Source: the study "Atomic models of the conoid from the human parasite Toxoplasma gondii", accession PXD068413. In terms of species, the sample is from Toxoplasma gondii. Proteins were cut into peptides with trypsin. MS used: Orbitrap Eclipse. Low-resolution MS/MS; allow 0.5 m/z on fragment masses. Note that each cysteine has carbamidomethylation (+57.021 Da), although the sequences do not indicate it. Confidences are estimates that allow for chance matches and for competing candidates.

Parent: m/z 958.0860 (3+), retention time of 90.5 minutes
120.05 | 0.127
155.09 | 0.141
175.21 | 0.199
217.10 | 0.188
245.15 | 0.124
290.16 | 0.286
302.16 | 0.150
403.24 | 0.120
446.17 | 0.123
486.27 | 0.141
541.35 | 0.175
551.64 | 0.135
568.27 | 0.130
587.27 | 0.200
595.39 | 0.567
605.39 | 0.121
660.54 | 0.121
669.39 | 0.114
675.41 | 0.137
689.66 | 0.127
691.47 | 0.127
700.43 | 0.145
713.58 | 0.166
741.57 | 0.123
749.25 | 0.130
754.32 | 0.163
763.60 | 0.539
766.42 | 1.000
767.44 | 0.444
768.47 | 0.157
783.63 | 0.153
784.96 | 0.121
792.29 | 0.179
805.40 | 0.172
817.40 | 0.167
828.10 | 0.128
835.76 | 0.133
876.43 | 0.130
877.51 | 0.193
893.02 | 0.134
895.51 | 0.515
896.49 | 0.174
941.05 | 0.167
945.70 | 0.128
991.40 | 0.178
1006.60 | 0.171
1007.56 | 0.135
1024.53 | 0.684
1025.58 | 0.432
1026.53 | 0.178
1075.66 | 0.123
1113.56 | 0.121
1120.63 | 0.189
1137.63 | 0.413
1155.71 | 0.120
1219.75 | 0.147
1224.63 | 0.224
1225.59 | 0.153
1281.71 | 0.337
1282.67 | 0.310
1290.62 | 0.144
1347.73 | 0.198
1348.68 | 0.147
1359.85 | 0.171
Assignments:
120.05 → F immonium
175.21 → y1
290.16 → y2
302.16 → b3-18
568.27 → y4
587.27 → b6-18
605.39 → b6
669.39 → y5
700.43 → b7-18
763.60 → y13(2+)
766.42 → y6
767.44 → y6 isotope
792.29 → y14(2+)
805.40 → b8
895.51 → y7
896.49 → y7 isotope
991.40 → b10
1024.53 → y8
1025.58 → y8 isotope
1120.63 → b11
1137.63 → y9
1219.75 → b12
1224.63 → y10
1225.59 → y10 isotope
1281.71 → y11
1282.67 → y11 isotope
1290.62 → b13
1347.73 → b14
1348.68 → b14 isotope
Hits:
1. GM[+15.9949]DGLDLSGEEVAGPFGSLEEPTYDDR - 0.99
Chemical formula: C121H182N30O49S
Calculated mass: 2871.2393 Da
Matched intensity: 60%
Backbone bonds with an ion: 17 of 26
Taxon: Toxoplasma gondii
Neutral mass: 2871.236 Da
Order taken from the database: G1-D6, L7-S8, G9-E10, P15-F16, Y24-D25